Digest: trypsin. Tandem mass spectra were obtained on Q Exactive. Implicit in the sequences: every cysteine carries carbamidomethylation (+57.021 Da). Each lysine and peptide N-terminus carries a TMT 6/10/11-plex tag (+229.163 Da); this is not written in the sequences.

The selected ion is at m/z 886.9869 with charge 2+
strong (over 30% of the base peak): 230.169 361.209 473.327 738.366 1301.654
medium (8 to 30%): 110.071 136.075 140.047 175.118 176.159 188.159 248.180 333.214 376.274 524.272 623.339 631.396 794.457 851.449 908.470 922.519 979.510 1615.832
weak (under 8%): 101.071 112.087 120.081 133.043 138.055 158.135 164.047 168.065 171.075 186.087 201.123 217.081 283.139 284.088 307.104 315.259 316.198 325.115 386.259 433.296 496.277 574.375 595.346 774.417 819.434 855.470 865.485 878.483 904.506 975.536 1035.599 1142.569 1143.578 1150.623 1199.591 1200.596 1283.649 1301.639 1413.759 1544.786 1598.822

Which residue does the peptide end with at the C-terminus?
K, lysine.

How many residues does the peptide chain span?
Residue count: 12.

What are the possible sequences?
MYVDIGAYGTPK
Match confidence: very strong
Not ruled out: none in contention

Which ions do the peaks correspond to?
immonium Y at 136.075, tag ion at 230.169, a1 at 333.214, b1 at 361.209, y1 at 376.274, y2 at 473.327, a2 at 496.277, b2 at 524.272, y3 at 574.375, a3 at 595.346, b3 at 623.339, y4 at 631.396, b4 at 738.366, y5 at 794.457, b5 at 851.449, y7-H2O at 904.506, b6 at 908.470, y7 at 922.519, b7 at 979.510, y8 at 1035.599, b8 at 1142.569, y9 at 1150.623, b9 at 1199.591